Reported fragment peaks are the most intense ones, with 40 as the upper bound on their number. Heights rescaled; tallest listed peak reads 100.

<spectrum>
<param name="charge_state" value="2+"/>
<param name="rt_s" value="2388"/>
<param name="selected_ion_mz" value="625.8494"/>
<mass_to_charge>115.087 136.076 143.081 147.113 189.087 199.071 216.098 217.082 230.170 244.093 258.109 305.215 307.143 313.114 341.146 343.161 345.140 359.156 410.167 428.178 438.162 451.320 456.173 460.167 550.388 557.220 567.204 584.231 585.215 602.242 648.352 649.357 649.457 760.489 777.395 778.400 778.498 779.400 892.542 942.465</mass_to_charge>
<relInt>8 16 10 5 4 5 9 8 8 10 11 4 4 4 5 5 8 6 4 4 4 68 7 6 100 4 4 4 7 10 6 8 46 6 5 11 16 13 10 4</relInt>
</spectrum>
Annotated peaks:
451.320	y1+ +K(tmtpro)
550.388	y2+ +V
649.457	y3+ +V
778.498	y4+ +E
892.542	y5+ +N
143.081	b2+ +AA
258.109	b3+ +D
359.156	b4+ +T
602.242	b6+ +NE
760.489	y4-H2O+
341.146	b4-H2O+
456.173	b5-NH3+
584.231	b6-H2O+
585.215	b6-NH3+
115.087	a2+
189.087	internal DT-CO
199.071	internal DT-H2O
216.098	internal TN
217.082	internal DT
244.093	internal NE
343.161	internal NEV
345.140	internal TNE
460.167	internal DTNE
305.215	cleaved tag
Best hit: AADTNEVVK(tmtpro) (prob. 0.99)
Calculated mass: 1249.6839 Da
Matched intensity: 78%
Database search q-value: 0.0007
Measured neutral mass: 1249.684 Da

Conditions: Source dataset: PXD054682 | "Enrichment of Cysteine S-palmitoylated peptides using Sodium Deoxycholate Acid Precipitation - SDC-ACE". The study covers Acyrthosiphon pisum and Mus musculus. Experimental condition: material: tissue membrane protein fraction (pooled TMT mix of six tissues); tmt channels: kidney, heart, brain, liver, brown adipose tissue, white adipose tissue (2 replicates each), tissue mixture; extract: SDC-ACE enriched de-palmitoylated peptides; method: TMTpro labelling, high pH RP fractionation, Orbitrap Exploris 480, HCD; fraction: high pH fraction 04. The proteins had been digested by trypsin. Ions fragmented via HCD.